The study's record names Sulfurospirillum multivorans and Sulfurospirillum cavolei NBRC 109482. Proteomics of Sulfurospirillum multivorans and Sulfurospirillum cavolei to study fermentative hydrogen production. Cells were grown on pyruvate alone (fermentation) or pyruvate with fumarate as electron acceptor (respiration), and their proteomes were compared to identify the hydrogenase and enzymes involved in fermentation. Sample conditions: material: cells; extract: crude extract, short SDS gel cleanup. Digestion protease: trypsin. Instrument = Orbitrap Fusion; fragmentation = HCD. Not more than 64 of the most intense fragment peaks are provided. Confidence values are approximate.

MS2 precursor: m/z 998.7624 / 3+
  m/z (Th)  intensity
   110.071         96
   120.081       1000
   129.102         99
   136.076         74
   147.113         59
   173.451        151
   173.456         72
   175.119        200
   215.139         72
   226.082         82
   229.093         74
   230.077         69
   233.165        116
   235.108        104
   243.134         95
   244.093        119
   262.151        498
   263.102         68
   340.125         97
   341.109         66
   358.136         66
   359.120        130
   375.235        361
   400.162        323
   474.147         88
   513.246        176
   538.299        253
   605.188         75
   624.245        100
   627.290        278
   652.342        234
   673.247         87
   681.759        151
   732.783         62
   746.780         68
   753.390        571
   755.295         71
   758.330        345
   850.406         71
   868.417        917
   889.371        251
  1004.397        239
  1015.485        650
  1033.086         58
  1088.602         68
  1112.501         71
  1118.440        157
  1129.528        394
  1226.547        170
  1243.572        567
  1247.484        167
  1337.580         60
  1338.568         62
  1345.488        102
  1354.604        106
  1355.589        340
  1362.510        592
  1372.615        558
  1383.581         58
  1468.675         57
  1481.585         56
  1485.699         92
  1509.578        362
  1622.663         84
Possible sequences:
1) DFHLNMMDNEDFIENNFDTNYLSR, confident, 99%
Mods: none | Calculated monoisotopic mass: 2993.2596 Da | Share of listed intensity explained: 93% | Bonds covered: 22 of 23 | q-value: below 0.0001 | Protein's organism: Sulfurospirillum multivorans | Observed mass: 2993.265 Da
Labelled peaks:
110.07,immonium H
120.08,immonium F
136.08,immonium Y
175.12,y1
215.14,internal IE-CO
226.08,internal NE-H2O
229.09,internal NN
230.08,internal DN
235.11,a2
243.13,internal IE
244.09,internal NE
262.15,y2
263.10,b2
340.13,internal ENN-H2O
341.11,internal DNE-H2O
358.14,internal ENN
359.12,internal DNE
375.24,y3
400.16,b3
474.15,internal DNED
513.25,b4
538.30,y4
624.25,b10++
627.29,b5
652.34,y5
673.25,b11-NH3++
681.76,b11++
746.78,b12-NH3++
753.39,y6
755.30,b12++
758.33,b6
850.41,y7-H2O
868.42,y7
889.37,b7
1004.40,b8
1015.49,y8
1112.50,y9-NH3
1118.44,b9
1129.53,y9
1226.55,y10-NH3
1243.57,y10
1247.48,b10
1345.49,b11-NH3
1354.60,y11-H2O
1355.59,y11-NH3
1362.51,b11
1372.62,y11
1468.68,y12-NH3
1481.59,a12
1485.70,y12
1509.58,b12
1622.66,b13